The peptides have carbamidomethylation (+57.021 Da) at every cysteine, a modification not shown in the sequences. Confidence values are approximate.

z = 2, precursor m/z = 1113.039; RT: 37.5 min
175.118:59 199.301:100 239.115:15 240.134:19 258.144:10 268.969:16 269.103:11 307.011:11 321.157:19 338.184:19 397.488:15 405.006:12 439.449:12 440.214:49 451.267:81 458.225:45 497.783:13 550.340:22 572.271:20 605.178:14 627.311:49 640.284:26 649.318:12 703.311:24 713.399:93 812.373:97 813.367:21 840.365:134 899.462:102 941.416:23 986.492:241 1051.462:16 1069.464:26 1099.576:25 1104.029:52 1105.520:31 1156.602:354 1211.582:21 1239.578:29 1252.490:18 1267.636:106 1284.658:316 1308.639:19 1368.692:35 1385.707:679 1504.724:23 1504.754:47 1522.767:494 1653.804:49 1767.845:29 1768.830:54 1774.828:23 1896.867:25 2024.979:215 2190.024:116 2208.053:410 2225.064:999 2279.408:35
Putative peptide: AEKENMHTQGISGEYVIYR (confidence 99%)
Elemental formula: C96H149N27O32S
Bonds covered: 16 of 18
Observed mass: 2224.063 Da
Termini: one end was not made by the enzyme
Explained peaks:
175.118 → y1
239.115 → HT internal
240.134 → EK-H2O internal
258.144 → EK internal
321.157 → y2-NH3
338.184 → y2
440.214 → b4-H2O
451.267 → y3
458.225 → b4
550.340 → y4
572.271 → b5
703.311 → b6
713.399 → y5
812.373 → a7
840.365 → b7
899.462 → y7
941.416 → b8
986.492 → y8
1051.462 → b9-H2O
1069.464 → b9
1099.576 → y9
1104.029 → prec-H2O^2
1156.602 → y10
1211.582 → a11
1239.578 → b11
1267.636 → y11-NH3
1284.658 → y11
1368.692 → y12-NH3
1385.707 → y12
1504.754 → y13-H2O
1522.767 → y13
1653.804 → y14
1767.845 → y15
1774.828 → b16
1896.867 → y16
2024.979 → y17
2225.064 → prec

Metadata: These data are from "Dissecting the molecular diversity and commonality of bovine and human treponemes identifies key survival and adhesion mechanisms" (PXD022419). The sample: organism: Treponema phagedenis; material: cell pellet. Proteins were digested with trypsin. Spectra were acquired on Q Exactive.